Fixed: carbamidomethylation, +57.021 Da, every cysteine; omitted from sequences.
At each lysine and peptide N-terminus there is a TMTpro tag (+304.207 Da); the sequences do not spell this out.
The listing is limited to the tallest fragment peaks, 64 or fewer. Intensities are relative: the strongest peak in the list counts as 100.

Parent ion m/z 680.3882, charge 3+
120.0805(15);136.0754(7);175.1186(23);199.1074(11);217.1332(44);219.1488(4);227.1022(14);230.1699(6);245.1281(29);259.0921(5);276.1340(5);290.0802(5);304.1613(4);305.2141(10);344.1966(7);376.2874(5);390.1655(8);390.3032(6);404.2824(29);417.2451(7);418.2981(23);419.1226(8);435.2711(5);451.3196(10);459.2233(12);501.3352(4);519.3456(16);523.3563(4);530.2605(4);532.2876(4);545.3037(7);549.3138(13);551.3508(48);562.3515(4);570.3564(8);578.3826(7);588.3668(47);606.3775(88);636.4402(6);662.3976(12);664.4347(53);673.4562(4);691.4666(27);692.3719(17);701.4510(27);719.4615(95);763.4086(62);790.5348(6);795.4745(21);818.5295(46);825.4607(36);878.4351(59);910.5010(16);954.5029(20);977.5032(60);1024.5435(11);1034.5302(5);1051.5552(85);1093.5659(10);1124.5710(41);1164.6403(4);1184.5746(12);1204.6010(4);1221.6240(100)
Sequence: LTSLVPFVDAFQLER [99%]
Elemental formula: C89[13C]7H152N20[15N]2O26 | Precursor error: +0.2 ppm | Intensity explained: 65% | Backbone bonds with an ion: 14 of 14 | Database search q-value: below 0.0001 | Stretches of unproven order: none
Annotated peaks: immonium F (120.0805), y1 (175.1186), int. PF-CO (217.1332), int. PF (245.1281), int. FQ (276.1340), y2 (304.1613), tag ion (305.2141), int. VPF (344.1966), a1 (390.3032), y3 (417.2451), b1 (418.2981), int. PFVD (459.2233), b2-H2O (501.3352), b2 (519.3456), int. PFVDA (530.2605), y4 (545.3037), a3 (578.3826), b3-H2O (588.3668), b3 (606.3775), a4 (691.4666), y5 (692.3719), b4-H2O (701.4510), b4 (719.4615), y6 (763.4086), a5 (790.5348), b5 (818.5295), y7 (878.4351), y8 (977.5032), y9 (1124.5710), y10-NH3 (1204.6010), y10 (1221.6240)

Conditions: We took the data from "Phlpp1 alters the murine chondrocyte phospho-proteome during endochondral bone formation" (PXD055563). This sample is of Mus musculus origin. Recorded for this sample: material: chondrocytes; extract: total protein (unenriched); fraction: 09. For digestion, trypsin was used. Acquisition was done on Orbitrap Fusion Lumos.